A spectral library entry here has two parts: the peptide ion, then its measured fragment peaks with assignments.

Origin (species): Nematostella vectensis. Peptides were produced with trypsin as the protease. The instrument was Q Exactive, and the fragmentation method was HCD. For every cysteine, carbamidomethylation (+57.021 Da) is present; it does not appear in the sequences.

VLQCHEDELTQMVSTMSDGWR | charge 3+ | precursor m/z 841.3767
175.119 142 <y1>
185.165 114 <a2>
200.139 50
201.124 54
203.121 368 <internal MV-28>
212.103 60 <internal TQ-18>
213.159 73 <b2>
228.134 160
230.113 195 <internal TQ>
231.116 212 <internal MV>
242.150 60 <internal LQ>
269.161 60
327.203 204
360.158 192
361.156 54 <internal TQM>
418.220 480 <y3>
454.242 70
459.228 71
506.214 98 <b8(2+)>
525.279 57
533.247 88 <y4>
548.759 74
554.737 53
559.287 53
562.757 111 <b9(2+)>
604.274 255 <b10-18(2+)>
612.784 54
613.277 121 <b10(2+)>
620.278 289 <y5>
639.299 60
668.302 187 <b11-18(2+)>
672.350 64
677.308 161 <b11(2+)>
720.398 105
721.410 49
742.828 132 <b12(2+)>
751.315 240 <y6>
852.363 293 <y7>
882.377 86 <b7>
888.424 77
903.372 104
912.348 65
921.386 64 <y8-18>
939.398 1000 <y8>
943.503 71
976.964 51
995.374 49
1011.418 277 <b8>
1033.498 61
1038.467 431 <y9>
1109.518 50
1116.514 162
1124.503 263 <b9>
1147.558 55
1169.507 198 <y10>
1207.540 158 <b10-18>
1217.560 85
1223.581 52
1225.557 88 <b10>
1297.558 52 <y11>
1316.629 82
1335.605 65 <b11-18>
1353.609 109 <b11>
1484.650 49 <b12>
Estimated probability: 0.99